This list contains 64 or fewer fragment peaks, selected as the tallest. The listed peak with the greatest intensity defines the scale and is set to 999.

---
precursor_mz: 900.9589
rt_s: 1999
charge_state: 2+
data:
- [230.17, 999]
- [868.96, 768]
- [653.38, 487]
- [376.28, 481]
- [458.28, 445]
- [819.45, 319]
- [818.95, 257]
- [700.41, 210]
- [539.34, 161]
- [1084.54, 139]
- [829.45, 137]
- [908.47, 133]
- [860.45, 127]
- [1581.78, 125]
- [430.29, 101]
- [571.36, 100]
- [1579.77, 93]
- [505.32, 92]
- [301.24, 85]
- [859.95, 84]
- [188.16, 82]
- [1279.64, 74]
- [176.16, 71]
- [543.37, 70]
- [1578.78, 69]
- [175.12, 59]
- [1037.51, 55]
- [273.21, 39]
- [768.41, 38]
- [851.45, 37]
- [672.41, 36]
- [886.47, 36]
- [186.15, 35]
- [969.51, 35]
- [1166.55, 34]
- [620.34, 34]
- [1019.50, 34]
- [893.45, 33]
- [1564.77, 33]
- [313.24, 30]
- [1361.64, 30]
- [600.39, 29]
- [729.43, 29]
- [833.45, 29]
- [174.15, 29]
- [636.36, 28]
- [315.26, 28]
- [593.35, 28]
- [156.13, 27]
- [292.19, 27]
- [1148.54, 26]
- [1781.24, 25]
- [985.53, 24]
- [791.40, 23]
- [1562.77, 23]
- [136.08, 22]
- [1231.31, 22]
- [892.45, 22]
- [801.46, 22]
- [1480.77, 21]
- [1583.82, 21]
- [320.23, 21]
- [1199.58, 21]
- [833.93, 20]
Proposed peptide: [TMT6plex]-K[Succinyl]LEEGM[Oxidation]DNYK[TMT6plex]
Chance of being right: 90%
Competing matches: none close
Modifications: a TMT 6/10/11-plex tag on the N-terminus, succinylation on K1, oxidation on M6 and a TMT 6/10/11-plex tag on K10 | Formula: C72[13C]8H127N15[15N]2O27S | Calculated mass: 1799.9017 Da | Mass error: +0.9 ppm | Explained intensity: 69% | Organism: Mus musculus | Neutral mass: 1799.903 Da | Order taken from the database: none
Assigned peaks: {"immonium Y": 136.08, "intact tag": 230.17, "y1": 376.28, "a1": 430.29, "b1": 458.28, "y2": 539.34, "a2": 543.37, "b2": 571.36, "y3-NH3": 636.36, "y3": 653.38, "a3": 672.41, "b3": 700.41, "y4": 768.41, "a4": 801.46, "b4": 829.45, "y5-CH4SO": 851.45, "p-CH4SO 2+": 868.96, "b5": 886.47, "p-NH3 2+": 892.45, "y6-CH4SO": 908.47, "b6-CH4SO": 969.51, "y7-CH4SO": 1037.51, "b7-CH4SO": 1084.54, "b7": 1148.54, "y8-CH4SO": 1166.55, "y9-CH4SO": 1279.64, "b9-CH4SO": 1361.64}

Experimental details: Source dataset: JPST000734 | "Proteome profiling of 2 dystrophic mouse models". This one is from Mus musculus. Digested with trypsin. Precursors were fragmented using HCD; instrument: Q Exactive.